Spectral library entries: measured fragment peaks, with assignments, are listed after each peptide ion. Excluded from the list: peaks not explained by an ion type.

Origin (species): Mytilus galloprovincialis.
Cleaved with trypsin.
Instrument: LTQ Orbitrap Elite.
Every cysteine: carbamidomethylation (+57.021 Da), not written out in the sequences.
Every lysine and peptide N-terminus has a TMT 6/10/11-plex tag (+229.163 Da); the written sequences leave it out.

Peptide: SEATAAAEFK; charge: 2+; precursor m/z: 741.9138
230.170 100 cleaved tag
289.207 10 a1
317.202 18 b1
376.275 34 y1
418.250 14 a2
446.244 31 b2
489.287 12 a3
517.281 37 b3
523.344 28 y2
590.334 10 a4
600.317 7 b4-H2O
618.328 47 b4
652.386 20 y3
661.368 10 a5
671.357 8 b5-H2O
689.366 51 b5
723.423 37 y4
732.406 7 a6
760.404 58 b6
794.460 32 y5
831.438 38 b7
865.498 25 y6
932.483 5 a8
960.483 47 b8
966.542 11 y7
1037.577 9 y8
1079.549 7 a9
1107.541 7 b9
1166.614 7 y9
How sure: confident